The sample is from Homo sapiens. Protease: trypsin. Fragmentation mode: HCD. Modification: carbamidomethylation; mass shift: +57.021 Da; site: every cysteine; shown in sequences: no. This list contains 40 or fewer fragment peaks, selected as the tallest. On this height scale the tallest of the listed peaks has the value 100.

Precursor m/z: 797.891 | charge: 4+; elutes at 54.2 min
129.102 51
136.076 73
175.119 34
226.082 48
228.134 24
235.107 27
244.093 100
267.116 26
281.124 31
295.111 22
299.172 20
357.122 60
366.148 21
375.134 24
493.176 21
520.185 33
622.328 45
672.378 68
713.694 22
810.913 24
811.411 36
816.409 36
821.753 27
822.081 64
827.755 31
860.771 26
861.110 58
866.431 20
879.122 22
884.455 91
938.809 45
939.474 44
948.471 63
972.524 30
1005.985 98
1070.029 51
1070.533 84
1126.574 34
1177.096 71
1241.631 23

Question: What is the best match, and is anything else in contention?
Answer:
1. ENMYAVQTLKDFQYVDRDGKDQGVNVR - confident, 99%

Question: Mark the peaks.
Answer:
- y1, 175.119
- y6, 672.378
- y9, 972.524
- y11++, 622.328
- y14++, 810.913
- y16++, 948.471
- y17++, 1005.985
- y18++, 1070.029
- y18+++, 713.694
- y19++, 1126.574
- y20++, 1177.096
- y21+++, 827.755
- y22+++, 860.771
- y23+++, 884.455
- y24+++, 938.809
- b2, 244.093
- b3, 375.134
- y15-NH3++, 866.431
- y16-H2O++, 939.474
- b2-H2O, 226.082
- b3-H2O, 357.122
- b4-H2O, 520.185
- internal VQ, 228.134
- internal YA, 235.107
- internal MY-CO, 267.116
- internal MY, 295.111
- internal AVQ, 299.172
- internal MYA, 366.148
- imm(Y), 136.076
- y14++ isotope, 811.411
- y22+++ isotope, 861.110
- y18++ isotope, 1070.533

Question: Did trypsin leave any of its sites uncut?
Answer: The sequence shows 3: after K10, R17 and K20.

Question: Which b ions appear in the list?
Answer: b2 and b3.

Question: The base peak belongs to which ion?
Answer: The annotation at m/z 244.093 is b2, which stands for the first 2 residues (EN), charge 1+.